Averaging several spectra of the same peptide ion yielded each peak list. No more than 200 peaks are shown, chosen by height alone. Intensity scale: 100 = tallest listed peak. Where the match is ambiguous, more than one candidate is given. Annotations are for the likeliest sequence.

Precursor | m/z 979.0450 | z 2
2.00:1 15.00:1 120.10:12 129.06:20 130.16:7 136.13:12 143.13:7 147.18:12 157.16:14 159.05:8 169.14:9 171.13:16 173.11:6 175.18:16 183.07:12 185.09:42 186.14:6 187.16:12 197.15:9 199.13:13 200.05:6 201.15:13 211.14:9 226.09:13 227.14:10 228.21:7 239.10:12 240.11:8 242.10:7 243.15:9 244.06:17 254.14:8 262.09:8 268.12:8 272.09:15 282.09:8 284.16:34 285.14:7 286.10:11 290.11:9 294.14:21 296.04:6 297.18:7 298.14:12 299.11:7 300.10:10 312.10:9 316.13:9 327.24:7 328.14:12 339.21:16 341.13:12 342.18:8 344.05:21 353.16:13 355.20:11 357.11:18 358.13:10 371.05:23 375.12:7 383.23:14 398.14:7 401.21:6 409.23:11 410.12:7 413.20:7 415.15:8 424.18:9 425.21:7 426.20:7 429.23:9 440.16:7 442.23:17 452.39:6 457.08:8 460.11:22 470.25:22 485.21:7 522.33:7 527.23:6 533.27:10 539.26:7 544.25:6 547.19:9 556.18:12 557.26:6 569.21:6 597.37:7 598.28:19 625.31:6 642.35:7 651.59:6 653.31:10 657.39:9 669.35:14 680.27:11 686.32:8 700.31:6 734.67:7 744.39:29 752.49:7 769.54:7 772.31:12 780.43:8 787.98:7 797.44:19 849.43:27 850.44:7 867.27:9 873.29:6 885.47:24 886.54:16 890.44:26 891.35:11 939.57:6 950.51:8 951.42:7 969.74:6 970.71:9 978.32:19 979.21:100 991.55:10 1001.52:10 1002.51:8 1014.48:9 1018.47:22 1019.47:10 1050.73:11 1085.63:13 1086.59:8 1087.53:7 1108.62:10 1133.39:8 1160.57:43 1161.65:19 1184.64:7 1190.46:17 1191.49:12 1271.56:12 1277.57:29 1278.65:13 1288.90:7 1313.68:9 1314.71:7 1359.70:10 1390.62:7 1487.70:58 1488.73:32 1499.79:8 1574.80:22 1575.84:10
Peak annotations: 1487.70 y14, 1160.57 y10, 1488.73 y14 M+1, 744.39 y14(2+), 849.43 y7, 470.25 b4, 294.14 y2, 129.06 y1-18, 598.28 b6, 797.44 b8, 1161.65 y10 M+1, 357.11 b3, 244.06 b2, 442.23 a4, 339.21 b3-18, 669.35 b7, 226.09 b2-18, 147.18 y1, 120.10 immonium F, 680.27 y12(2+), 409.23 y3, 653.31 y5, 1108.62 b11, 1359.70 y12, 950.51 y8, 780.43 b8-17, 850.44 y7 M+1, 522.33 y4, 752.49 y6, 527.23 b5
Proposed peptide: KDLIGAAQPITPVMLDFK - 0.99
Modifications: none
Calculated mass: 1956.0754 Da
Bond coverage: 15 of 17

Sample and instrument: Taxon: Zea mays. Spectra were acquired by HCD fragmentation. Fragment m/z values are accurate only to about 0.5.